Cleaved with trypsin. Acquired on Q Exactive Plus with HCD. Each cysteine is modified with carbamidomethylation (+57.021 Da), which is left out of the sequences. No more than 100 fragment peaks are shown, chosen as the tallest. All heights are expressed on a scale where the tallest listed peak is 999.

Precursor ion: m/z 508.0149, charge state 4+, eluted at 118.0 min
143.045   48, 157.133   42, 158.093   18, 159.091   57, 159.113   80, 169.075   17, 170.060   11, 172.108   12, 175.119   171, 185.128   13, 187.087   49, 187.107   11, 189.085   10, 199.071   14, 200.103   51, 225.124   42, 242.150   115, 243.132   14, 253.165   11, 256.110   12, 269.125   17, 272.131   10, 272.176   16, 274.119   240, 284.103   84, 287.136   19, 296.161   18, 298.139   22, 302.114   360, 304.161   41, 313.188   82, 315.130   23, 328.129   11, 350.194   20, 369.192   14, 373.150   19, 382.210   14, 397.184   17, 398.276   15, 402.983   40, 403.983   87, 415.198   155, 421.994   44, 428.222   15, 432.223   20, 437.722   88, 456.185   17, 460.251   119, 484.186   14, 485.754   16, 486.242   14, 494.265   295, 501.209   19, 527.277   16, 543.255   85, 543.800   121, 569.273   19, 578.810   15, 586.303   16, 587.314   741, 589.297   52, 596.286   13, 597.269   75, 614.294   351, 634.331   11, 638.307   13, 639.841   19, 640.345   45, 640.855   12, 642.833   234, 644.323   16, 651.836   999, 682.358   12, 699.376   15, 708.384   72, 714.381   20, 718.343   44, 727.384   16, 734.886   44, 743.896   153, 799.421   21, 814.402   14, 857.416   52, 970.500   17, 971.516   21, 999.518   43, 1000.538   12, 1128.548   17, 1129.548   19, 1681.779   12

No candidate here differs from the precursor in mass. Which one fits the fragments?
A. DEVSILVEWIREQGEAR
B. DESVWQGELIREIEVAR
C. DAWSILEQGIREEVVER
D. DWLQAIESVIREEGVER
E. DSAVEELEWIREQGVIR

Answer: D

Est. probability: 99%
Interpreted peaks: 175.119 = y1 +R | 304.161 = y2 +E | 460.251 = y4 +GV | 589.297 = y5 +E | 718.343 = y6 +E | 437.722 = y7^2 +R | 494.265 = y8^2 +I | 543.800 = y9^2 +V | 587.314 = y10^2 +S | 651.836 = y11^2 +E | 708.384 = y12^2 +I | 743.896 = y13^2 +A | 302.114 = b2 +DW | 415.198 = b3 +L | 543.255 = b4 +Q | 614.294 = b5 +A | 727.384 = b6 +I | 158.093 = y1-17 | 287.136 = y2-17 | 857.416 = y7-17 | 970.500 = y8-17 | 485.754 = y8-17^2 | 642.833 = y11-18^2 | 699.376 = y12-18^2 | 734.886 = y13-18^2 | 799.421 = y14-17^2 | 284.103 = b2-18 | 397.184 = b3-18 | 596.286 = b5-18 | 597.269 = b5-17 | 274.119 = a2 | 586.303 = a5 | 157.133 = int AI-28 | 159.113 = int SV-28 | 172.108 = int QA-28 | 185.128 = int AI | 187.107 = int SV | 200.103 = int QA | 225.124 = int IE-18 | 242.150 = int LQ | 243.132 = int IE | 313.188 = int LQA | 159.091 = immonium W